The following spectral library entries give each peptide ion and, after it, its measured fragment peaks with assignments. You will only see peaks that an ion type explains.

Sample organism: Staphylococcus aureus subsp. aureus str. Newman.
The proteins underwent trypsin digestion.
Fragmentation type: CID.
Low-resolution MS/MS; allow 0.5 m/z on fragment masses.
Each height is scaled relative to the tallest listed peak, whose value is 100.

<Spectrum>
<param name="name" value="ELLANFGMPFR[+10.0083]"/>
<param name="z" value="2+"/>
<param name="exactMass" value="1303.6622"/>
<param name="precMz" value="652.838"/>
<mz>338.3 356.3 409.3 429.3 523.3 531.8 541.3 560.3 617.4 643.8 670.4 688.5 727.4 745.5 764.5 858.5 859.5 876.5 878.5 949.6 1062.7</mz>
<relInt>13 5 7 100 18 19 5 24 69 12 28 9 31 6 38 18 31 13 52 38 19</relInt>
<annotation>"b3-H2O" "b3" "b4-H2O" "y3" "b5-H2O" "y9²⁺" "b5" "y4" "y5" "precursor-H2O²⁺" "b6-H2O" "b6" "b7-H2O" "b7" "y6" "b8-H2O" "b8-NH3" "b8" "y7" "y8" "y9"</annotation>
</Spectrum>
Estimated probability: 99%

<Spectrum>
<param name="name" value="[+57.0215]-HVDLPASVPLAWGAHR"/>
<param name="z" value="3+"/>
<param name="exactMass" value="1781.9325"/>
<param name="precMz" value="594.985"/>
<mz>429.9 440.3 454.4 478.3 504.0 522.3 626.4 627.4 631.7 663.6 690.5 697.5 745.8 759.5 760.5 777.4 795.3 810.5 858.5 859.6 876.5 877.5 907.6 908.7</mz>
<relInt>9 17 100 7 7 16 20 6 8 12 9 16 30 29 10 16 8 8 35 10 27 9 53 25</relInt>
<annotation>"b8-H2O²⁺" "y4" "y8²⁺" "b9-H2O²⁺" "y9²⁺" "b4" "y5" "y5 13C" "y12²⁺" "b12-H2O²⁺" "b6" "y6" "y14²⁺" "b7-H2O" "b7-H2O 13C" "b7" "y15²⁺" "y7" "b8-H2O" "b8-H2O 13C" "b8" "b8 13C" "y8" "y8 13C"</annotation>
</Spectrum>
Estimated probability: 85%

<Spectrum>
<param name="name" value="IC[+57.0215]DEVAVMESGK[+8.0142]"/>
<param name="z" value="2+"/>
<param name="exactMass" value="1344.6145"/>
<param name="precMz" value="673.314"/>
<mz>274.1 500.3 518.2 559.3 599.2 616.7 617.3 658.4 664.1 729.4 787.5 828.5 918.5 957.6 1072.6 1232.7</mz>
<relInt>20 47 14 56 11 51 16 33 77 89 22 37 11 22 100 12</relInt>
<annotation>"b2" "b4-H2O" "b4" "y5" "b5-H2O" "y11²⁺" "b5" "y6" "precursor-H2O²⁺" "y7" "b7" "y8" "b8" "y9" "y10" "y11"</annotation>
</Spectrum>
Estimated probability: 99%

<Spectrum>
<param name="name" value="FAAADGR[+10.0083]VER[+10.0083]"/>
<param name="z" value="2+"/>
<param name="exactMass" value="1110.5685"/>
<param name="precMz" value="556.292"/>
<mz>185.1 191.1 219.1 290.2 318.7 411.9 413.3 447.3 476.3 547.4 618.4 636.4 699.5 733.4 798.5 804.5 875.5 899.5 927.6 928.5</mz>
<relInt>15 9 14 9 100 7 12 18 11 60 13 21 10 18 5 17 28 6 48 12</relInt>
<annotation>"y1" "a2" "b2" "b3" "y5²⁺" "y7²⁺" "y3" "y8²⁺" "b5" "precursor-H2O²⁺" "y5-H2O" "y5" "b7" "y6-H2O" "b8" "y7-H2O" "y8-H2O" "a9" "b9" "b9 13C"</annotation>
</Spectrum>
Estimated probability: 99%

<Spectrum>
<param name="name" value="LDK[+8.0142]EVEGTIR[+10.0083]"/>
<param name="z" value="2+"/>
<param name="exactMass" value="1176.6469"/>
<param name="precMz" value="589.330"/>
<mz>456.4 457.4 466.4 475.3 494.4 495.5 532.9 567.5 575.5 580.2 684.5 722.5 795.5 813.6 949.7</mz>
<relInt>17 4 7 43 11 4 13 8 4 100 26 4 4 27 5</relInt>
<annotation>"y4" "y4 13C" "a4" "y8²⁺" "b4" "b4 13C" "y9²⁺" "y5-H2O" "b5-H2O" "precursor-H2O²⁺" "y6" "b6" "y7-H2O" "y7" "y8"</annotation>
</Spectrum>
Estimated probability: 99%

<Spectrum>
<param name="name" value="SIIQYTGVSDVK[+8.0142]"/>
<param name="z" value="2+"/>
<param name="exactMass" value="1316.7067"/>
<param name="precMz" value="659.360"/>
<mz>254.2 314.2 442.3 456.3 494.0 550.6 555.4 559.3 587.4 605.3 612.4 688.4 706.5 713.4 844.5 858.5 862.5 876.5 949.6 987.7 1004.6 1117.7</mz>
<relInt>6 8 7 23 8 18 8 100 6 18 27 9 10 45 9 6 12 78 8 7 46 22</relInt>
<annotation>"y2" "b3" "b4" "y4" "y9-H2O²⁺" "y10-H2O²⁺" "y5" "y10²⁺" "b5-H2O" "b5" "y6" "b6-H2O" "b6" "y7" "b8-H2O" "y8-H2O" "b8" "y8" "b9" "y9-NH3" "y9" "y10"</annotation>
</Spectrum>
Estimated probability: 99%